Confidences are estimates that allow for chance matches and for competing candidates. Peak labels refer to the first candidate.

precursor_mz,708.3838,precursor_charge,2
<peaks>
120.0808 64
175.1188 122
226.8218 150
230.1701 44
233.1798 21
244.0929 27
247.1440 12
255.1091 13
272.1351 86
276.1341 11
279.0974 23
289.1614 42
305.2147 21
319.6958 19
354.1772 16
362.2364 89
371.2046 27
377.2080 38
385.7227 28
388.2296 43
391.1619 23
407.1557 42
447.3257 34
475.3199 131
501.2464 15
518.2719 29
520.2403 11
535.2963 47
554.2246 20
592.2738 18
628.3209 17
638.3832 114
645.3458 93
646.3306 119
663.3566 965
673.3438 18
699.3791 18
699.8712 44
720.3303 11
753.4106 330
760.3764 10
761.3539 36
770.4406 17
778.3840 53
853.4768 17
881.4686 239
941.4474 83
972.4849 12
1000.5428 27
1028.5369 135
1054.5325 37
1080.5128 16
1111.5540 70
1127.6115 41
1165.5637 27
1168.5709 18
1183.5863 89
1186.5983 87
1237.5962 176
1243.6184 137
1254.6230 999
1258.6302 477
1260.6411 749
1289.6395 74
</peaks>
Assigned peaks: y1+ = 175.1188 | y2+ = 289.1614 | y3+ = 388.2296 | y4+ = 535.2963 | y5+ = 663.3566 | y6+ = 778.3840 | y7+ = 941.4474 | y8+ = 1054.5325 | b1+ = 362.2364 | b2+ = 475.3199 | b3+ = 638.3832 | b4+ = 753.4106 | b5+ = 881.4686 | b6+ = 1028.5369 | b7+ = 1127.6115 | y2-NH3+ = 272.1351 | y3-NH3+ = 371.2046 | y4-NH3+ = 518.2719 | y5-NH3+ = 646.3306 | y6-H2O+ = 760.3764 | y6-NH3+ = 761.3539 | a2+ = 447.3257 | a5+ = 853.4768 | a6+ = 1000.5428 | p-H2O++ = 699.3791 | p-NH3++ = 699.8712 | DQ internal = 244.0929 | FV internal = 247.1440 | QF internal = 276.1341 | YD internal = 279.0974 | DQF internal = 391.1619 | YDQ internal = 407.1557 | IYDQ internal = 520.2403 | YDQF internal = 554.2246 | imm F = 120.0808 | tag ion = 305.2147
Peptide: (+304.21)-GIYDQFVNR (99%)
PTMs: a TMTpro tag on the N-terminus
Molecular formula: C58[13C]7H99N15[15N]2O18
Share of listed intensity explained: 48%
Order not fixed by the main ion series: none

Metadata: Protease for the digest: trypsin. Acquired on Orbitrap Fusion Lumos.